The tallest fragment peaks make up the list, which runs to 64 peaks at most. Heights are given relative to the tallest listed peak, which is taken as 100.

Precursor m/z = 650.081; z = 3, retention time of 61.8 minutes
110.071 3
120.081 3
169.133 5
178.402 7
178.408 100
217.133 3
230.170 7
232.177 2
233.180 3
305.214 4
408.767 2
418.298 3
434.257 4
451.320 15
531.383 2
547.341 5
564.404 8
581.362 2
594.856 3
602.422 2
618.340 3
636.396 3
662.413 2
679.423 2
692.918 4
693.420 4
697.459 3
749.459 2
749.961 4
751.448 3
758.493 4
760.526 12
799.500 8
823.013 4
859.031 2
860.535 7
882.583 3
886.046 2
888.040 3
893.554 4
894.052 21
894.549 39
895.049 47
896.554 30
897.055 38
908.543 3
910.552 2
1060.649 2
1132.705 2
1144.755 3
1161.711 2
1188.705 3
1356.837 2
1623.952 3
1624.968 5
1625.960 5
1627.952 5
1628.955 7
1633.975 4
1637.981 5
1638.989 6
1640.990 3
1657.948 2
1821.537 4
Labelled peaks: imm. F 120.081 | whole tag 305.214 | b4++ 408.767 | b1 434.257 | y1 451.320 | b2 547.341 | y2 564.404 | b7++ 594.856 | y8-NH3++ 636.396 | b9++ 692.918 | b9++ isotope 693.420 | b10++ 749.459 | b10++ isotope 749.961 | y4 760.526 | b4-NH3 799.500 | b5-NH3 896.554 | b6 1060.649 | y7 1132.705 | b7 1188.705
Best candidate: (+304.21)-ELLRPFQPVLK(+304.21)
Conf.: 0.99
Molecular formula: C80[13C]14H156N18[15N]4O21
Monoisotopic mass: 1947.2166 Da
Explained intensity: 23%
Bond coverage: 7 of 10
From protein: Transmembrane protein 184A (TMEM184A, Q6ZMB5)
Location: 247-257
Taxon: Homo sapiens

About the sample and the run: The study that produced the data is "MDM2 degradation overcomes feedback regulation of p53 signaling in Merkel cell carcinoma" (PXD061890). The sample originates from Homo sapiens. For digestion, trypsin was used. Which instrument and fragmentation? Orbitrap Fusion Lumos and HCD.